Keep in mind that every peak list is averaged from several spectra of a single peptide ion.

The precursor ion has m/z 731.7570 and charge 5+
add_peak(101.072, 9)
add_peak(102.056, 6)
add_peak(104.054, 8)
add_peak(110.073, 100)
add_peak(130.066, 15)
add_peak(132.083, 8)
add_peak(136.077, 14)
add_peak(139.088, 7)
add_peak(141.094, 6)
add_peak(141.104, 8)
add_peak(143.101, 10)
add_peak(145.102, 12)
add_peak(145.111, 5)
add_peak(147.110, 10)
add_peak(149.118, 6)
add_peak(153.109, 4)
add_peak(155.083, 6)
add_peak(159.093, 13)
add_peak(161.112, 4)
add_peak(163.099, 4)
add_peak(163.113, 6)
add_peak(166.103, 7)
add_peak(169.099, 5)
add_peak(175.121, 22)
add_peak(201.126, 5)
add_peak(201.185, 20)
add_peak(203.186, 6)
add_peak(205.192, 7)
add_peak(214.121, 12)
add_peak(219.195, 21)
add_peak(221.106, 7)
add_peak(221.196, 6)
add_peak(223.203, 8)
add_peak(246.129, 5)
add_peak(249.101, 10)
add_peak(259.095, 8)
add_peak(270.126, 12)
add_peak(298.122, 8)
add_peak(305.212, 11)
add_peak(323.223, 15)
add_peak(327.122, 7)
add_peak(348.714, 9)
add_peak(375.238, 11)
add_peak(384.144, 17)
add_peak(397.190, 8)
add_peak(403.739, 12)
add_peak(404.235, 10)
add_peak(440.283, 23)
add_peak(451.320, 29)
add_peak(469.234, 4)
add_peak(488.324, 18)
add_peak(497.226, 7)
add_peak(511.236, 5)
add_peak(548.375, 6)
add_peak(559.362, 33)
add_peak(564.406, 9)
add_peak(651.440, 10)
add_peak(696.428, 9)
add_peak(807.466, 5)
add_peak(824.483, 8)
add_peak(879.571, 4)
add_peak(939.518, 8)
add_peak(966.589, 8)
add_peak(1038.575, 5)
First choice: [iTRAQ8plex]-LRQWVN[Deamidated]M[Oxidation]QDDYHC[Carbamidomethyl]IYC[Carbamidomethyl]IVDQHAITVR (confidence 0.90)
Molecular formula: C152[13C]7H244N45[15N]O47S3 | Calculated monoisotopic mass: 3653.7484 Da | Backbone bonds with an ion: 8 of 25 | Source protein: Tryptophan--tRNA ligase (trpS, P00954)
Identified fragments: imm(Q) at 101.072, imm(M) at 104.054, imm(H) at 110.073, imm(Y) at 136.077, imm(W) at 159.093, y1 at 175.121, cleaved tag at 305.212, y6^2 at 348.714, y3 at 375.238, y7-H2O^2 at 403.739, y7-NH3^2 at 404.235, y4 at 488.324, y5 at 559.362, y6 at 696.428, y7 at 824.483, y8 at 939.518, y9 at 1038.575

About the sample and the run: In terms of species, the sample is from Escherichia coli. The technique used to fragment the peptides was HCD.